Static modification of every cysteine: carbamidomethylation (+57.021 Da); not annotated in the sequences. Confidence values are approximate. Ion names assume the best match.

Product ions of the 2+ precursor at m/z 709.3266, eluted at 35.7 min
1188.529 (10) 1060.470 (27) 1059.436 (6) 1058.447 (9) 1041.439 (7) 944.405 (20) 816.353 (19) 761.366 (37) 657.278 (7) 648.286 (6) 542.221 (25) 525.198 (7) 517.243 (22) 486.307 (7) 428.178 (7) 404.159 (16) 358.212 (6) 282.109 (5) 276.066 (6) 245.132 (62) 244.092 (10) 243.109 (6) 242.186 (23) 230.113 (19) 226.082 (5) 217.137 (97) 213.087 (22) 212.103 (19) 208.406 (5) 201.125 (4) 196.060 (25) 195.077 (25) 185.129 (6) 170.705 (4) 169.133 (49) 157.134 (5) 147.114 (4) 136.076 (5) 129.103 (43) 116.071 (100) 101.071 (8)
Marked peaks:
y1	116.071
y2	230.113
y6	657.278
b2	245.132
b3	358.212
b4	486.307
b6	761.366
b9	1060.470
b10	1188.529
y2-18	212.103
y2-17	213.087
y5-18	542.221
a2	217.137
int(LK)	242.186
int(QN)	243.109
int(DQ)	244.092
int(KCD)	404.159
int(LKCD)	517.243
immonium Q	101.071
ID: IMLKCDPSDQNP
Confidence: 99%
Alternatives: -
Modifications: only the fixed ones | Monoisotopic mass: 1416.6377 Da | Precursor error: +0.6 ppm | Intensity explained: 66% | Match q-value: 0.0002 | Organism: Homo sapiens | Neutral mass: 1416.639 Da | Stretches of unproven order: I1-M2, C5-D6, P7-D9

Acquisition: Species: Homo sapiens. The sample: run type: fraction series; material: kidney cortex biopsy, pooled; fraction: gel slice 15. The enzyme used for digestion was trypsin. Tandem mass spectra were obtained on Q Exactive HF.